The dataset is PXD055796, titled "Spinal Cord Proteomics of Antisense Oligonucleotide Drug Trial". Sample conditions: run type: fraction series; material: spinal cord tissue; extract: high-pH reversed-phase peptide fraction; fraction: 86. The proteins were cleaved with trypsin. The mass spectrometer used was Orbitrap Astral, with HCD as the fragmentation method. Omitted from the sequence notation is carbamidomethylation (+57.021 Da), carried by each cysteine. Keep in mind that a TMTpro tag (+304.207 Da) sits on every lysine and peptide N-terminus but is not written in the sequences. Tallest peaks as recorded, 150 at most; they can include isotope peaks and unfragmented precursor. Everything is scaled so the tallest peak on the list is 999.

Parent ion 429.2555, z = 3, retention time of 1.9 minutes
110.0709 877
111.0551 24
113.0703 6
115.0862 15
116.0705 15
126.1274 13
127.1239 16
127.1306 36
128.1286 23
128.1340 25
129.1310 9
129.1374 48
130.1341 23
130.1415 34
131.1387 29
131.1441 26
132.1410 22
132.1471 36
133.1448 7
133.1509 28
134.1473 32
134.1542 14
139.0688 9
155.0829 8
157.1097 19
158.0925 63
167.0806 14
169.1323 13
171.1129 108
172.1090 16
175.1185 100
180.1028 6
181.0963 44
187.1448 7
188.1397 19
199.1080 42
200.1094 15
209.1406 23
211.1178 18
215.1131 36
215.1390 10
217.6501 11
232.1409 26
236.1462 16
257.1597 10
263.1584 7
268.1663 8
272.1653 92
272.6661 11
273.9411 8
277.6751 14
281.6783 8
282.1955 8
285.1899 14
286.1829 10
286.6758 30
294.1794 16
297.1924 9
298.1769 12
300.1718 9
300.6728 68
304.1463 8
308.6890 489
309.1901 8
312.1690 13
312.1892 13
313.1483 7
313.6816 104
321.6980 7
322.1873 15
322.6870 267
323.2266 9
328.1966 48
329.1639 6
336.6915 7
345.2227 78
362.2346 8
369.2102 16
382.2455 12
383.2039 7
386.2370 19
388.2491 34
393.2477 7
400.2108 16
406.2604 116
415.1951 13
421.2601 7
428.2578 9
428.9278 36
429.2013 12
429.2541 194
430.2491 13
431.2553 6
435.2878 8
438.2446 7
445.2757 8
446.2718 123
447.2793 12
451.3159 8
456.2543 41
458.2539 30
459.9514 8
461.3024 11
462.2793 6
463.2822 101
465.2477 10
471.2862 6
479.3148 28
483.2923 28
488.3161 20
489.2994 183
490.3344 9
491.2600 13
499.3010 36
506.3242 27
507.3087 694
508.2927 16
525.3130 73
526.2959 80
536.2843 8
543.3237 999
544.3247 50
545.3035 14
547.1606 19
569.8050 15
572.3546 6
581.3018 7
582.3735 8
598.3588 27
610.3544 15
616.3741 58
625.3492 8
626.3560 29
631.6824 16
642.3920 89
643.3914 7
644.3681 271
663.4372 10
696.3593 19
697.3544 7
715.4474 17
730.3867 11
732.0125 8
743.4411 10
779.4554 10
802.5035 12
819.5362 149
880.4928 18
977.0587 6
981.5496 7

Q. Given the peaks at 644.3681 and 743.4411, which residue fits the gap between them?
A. The residue matching the gap of 99.0730 is valine (V), residue mass 99.0684.

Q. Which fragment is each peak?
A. 175.1185 [y1+ +R], 232.1409 [y2+ +G], 345.2227 [y3+ +L], 446.2718 [y4+ +T], 543.3237 [y5+ +P], 272.1653 [y5++], 642.3920 [y6+ +V], 321.6980 [y6++], 779.4554 [y7+ +H], 880.4928 [y8+ +T], 406.2604 [b1+ +T], 507.3087 [b2+ +T], 644.3681 [b3+ +H], 322.6870 [b3++], 743.4411 [b4+ +V], 157.1097 [y1-H2O+], 158.0925 [y1-NH3+], 215.1131 [y2-NH3+], 328.1966 [y3-NH3+], 428.2578 [y4-H2O+], 525.3130 [y5-H2O+], 526.2959 [y5-NH3+], 263.1584 [y5-H2O++], 489.2994 [b2-H2O+], 626.3560 [b3-H2O+], 313.6816 [b3-H2O++], 479.3148 [a2+], 616.3741 [a3+], 429.2541 [prec+++], 171.1129 [LG internal], 181.0963 [PT-H2O internal], 187.1448 [TL-CO internal], 199.1080 [PT internal], 215.1390 [TL internal], 294.1794 [PTL-H2O internal], 298.1769 [VPT internal], 312.1892 [PTL internal], 369.2102 [PTLG internal], 110.0709 [Imm-H], 126.1274 [tag reporter], 127.1239 [tag reporter], 127.1306 [tag reporter], 128.1286 [tag reporter], 128.1340 [tag reporter], 129.1310 [tag reporter], 129.1374 [tag reporter], 130.1341 [tag reporter], 130.1415 [tag reporter], 131.1387 [tag reporter], 131.1441 [tag reporter], 132.1410 [tag reporter], 132.1471 [tag reporter], 133.1448 [tag reporter], 133.1509 [tag reporter], 134.1473 [tag reporter], 134.1542 [tag reporter], 200.1094 [PT internal 13C], 272.6661 [y5++ 13C], 447.2793 [y4+ 13C], 544.3247 [y5+ 13C], 643.3914 [y6+ 13C]

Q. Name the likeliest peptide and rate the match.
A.
- TTHVPTLGR (confidence 0.99)

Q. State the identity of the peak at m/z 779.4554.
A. That's y7+ at m/z 779.4554, in other words the last 7 residues (HVPTLGR), charge 1+.